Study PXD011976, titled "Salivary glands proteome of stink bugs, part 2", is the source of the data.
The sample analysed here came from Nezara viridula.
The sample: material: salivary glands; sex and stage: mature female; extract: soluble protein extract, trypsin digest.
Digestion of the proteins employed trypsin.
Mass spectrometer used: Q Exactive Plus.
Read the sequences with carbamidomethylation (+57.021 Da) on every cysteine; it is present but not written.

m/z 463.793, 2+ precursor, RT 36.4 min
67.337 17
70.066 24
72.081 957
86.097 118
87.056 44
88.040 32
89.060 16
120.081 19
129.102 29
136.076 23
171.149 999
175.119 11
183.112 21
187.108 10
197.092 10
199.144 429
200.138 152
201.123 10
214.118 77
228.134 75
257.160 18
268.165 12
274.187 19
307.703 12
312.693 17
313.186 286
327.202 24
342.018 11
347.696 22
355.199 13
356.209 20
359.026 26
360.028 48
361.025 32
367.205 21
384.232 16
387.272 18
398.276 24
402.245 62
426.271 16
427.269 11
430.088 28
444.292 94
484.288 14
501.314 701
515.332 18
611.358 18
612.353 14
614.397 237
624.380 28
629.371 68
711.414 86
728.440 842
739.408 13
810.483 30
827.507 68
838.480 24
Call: VVNLVGGIR
How sure: weak, 55%
Other contenders: VVNNLVIR (very weak, 15%)
Fragment assignments (first sequence):
67.337 17 ?
70.066 24 ?
72.081 957 imm(V)
86.097 118 imm(L/I)
87.056 44 imm(N)
88.040 32 ?
89.060 16 ?
120.081 19 ?
129.102 29 ?
136.076 23 ?
171.149 999 a2
175.119 11 y1
183.112 21 ?
187.108 10 ?
197.092 10 ?
199.144 429 b2
200.138 152 internal NL-CO
201.123 10 ?
214.118 77 internal VN
228.134 75 internal NL
257.160 18 ?
268.165 12 ?
274.187 19 ?
307.703 12 y6++
312.693 17 ?
313.186 286 b3
327.202 24 internal VNL
342.018 11 ?
347.696 22 ?
355.199 13 ?
356.209 20 y7-NH3++
359.026 26 ?
360.028 48 ?
361.025 32 ?
367.205 21 ?
384.232 16 y4-H2O
387.272 18 ?
398.276 24 a4
402.245 62 y4
426.271 16 b4
427.269 11 ?
430.088 28 ?
444.292 94 ?
484.288 14 y5-NH3
501.314 701 y5
515.332 18 ?
611.358 18 ?
612.353 14 ?
614.397 237 y6
624.380 28 ?
629.371 68 ?
711.414 86 y7-NH3
728.440 842 y7
739.408 13 ?
810.483 30 y8-NH3
827.507 68 y8
838.480 24 ?